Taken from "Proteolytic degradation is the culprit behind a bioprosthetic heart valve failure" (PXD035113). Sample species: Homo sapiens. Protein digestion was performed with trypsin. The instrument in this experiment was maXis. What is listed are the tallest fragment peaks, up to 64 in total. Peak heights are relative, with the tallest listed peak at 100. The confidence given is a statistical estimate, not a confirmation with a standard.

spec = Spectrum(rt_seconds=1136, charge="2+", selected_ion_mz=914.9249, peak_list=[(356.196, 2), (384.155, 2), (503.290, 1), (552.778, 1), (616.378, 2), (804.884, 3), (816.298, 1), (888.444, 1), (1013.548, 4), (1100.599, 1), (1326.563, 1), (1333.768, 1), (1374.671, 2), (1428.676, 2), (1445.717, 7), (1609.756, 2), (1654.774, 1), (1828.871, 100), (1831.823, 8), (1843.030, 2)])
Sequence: (+57.02)-YYAGGC(+57.02)SPHYILNTR [probable]
Modifications: carbamidomethylation on the N-terminus and carbamidomethylation on C6 | Formula: C81H117N23O24S | Calculated mass: 1827.8363 Da | Bonds covered: 7 of 14 | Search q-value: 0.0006 | Observed mass: 1827.835 Da
Ions assigned:
  1445.72 y13+
  1013.55 y8+
  804.88 y14++
  384.16 b2+
  616.38 y5+
  1428.68 y13-NH3+
  1374.67 y12+
  503.29 y4+
  816.30 b7+
  1326.56 b11+
  1100.60 y9+